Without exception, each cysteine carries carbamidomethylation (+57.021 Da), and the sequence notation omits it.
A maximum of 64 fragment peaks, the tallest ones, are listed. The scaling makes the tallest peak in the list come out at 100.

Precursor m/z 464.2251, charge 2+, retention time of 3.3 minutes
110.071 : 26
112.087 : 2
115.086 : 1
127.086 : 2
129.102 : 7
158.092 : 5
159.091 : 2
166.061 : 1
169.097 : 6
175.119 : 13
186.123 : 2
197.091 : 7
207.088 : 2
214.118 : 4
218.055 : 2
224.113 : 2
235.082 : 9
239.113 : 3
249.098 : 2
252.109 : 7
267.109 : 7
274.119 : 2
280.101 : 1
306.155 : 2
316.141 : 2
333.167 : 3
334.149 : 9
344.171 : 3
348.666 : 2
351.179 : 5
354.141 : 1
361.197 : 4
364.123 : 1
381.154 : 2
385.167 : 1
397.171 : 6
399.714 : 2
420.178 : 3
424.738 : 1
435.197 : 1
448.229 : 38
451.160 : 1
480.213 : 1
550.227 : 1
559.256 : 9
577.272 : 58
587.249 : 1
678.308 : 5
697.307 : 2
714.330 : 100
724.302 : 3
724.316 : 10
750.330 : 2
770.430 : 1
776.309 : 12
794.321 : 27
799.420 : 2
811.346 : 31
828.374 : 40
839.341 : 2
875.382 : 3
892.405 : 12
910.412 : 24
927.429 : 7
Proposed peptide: VNHESWR 0.99
Mods: none
Error: -0.2 ppm
Explained intensity: 70%
Backbone bonds with an ion: 6 of 6
Precursor neutral mass: 926.436 Da
Residues whose order the peaks leave open: none
Fragment matches:
y1 175.119
y2 361.197
y3 448.229
y4 577.272
y5 714.330
y6 828.374
b2 214.118
b3 351.179
b4 480.213
y1-NH3 158.092
y2-NH3 344.171
y4-H2O 559.256
y5-NH3 697.307
y5-H2O^2 348.666
y6-NH3 811.346
b2-NH3 197.091
b3-H2O 333.167
b3-NH3 334.149
b5-NH3 550.227
a2 186.123
internal-NH-CO 224.113
internal-HE-CO 239.113
internal-HE-H2O 249.098
internal-NH 252.109
internal-HE 267.109
internal-SW 274.119
internal-HES 354.141
immonium H 110.071
immonium R-NH3 112.087
immonium W 159.091

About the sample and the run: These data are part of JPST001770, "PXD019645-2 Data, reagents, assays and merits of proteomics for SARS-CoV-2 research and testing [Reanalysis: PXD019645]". Protease: trypsin. MS instrument: Orbitrap Fusion Lumos.